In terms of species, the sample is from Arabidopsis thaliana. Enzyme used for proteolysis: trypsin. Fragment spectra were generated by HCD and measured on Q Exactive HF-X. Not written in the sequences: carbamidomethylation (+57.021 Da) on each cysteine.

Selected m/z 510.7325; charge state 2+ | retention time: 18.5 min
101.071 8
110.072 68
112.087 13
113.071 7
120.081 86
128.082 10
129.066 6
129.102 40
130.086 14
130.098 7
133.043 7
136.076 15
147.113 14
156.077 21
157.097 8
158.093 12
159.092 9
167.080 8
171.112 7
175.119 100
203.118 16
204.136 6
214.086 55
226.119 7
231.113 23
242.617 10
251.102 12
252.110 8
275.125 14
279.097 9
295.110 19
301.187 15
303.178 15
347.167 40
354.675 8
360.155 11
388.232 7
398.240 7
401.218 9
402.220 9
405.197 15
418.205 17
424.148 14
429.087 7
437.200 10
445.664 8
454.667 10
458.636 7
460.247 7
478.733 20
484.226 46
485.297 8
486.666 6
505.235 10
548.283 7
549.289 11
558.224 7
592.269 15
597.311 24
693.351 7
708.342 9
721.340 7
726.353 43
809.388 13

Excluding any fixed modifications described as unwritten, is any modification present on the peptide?
Yes, this peptide carries oxidation on M2.

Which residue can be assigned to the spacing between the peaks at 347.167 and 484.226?
A residue mass of 137.059, that of histidine (H), matches the observed gap of 137.059.

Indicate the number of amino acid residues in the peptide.
Length: 8 residues.

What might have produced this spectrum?
FM[Oxidation]ELHGDR [99%]

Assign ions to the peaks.
mz,ion
175.119,y1
347.167,y3
484.226,y4
242.617,y4++
597.311,y5
726.353,y6
437.200,y7++
295.110,b2
158.093,y1-NH3
708.342,y6-H2O
354.675,y6-H2O++
809.388,y7-CH4SO
405.197,y7-CH4SO++
231.113,b2-CH4SO
360.155,b3-CH4SO
478.733,precursor-CH4SO++
110.072,imm H
112.087,imm R-NH3
120.081,imm F

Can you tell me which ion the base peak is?
m/z 175.119 is due to y1, that is, the last residue (R), charge 1+.

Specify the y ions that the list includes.
y1, y3, y4, y5, y6 and y7.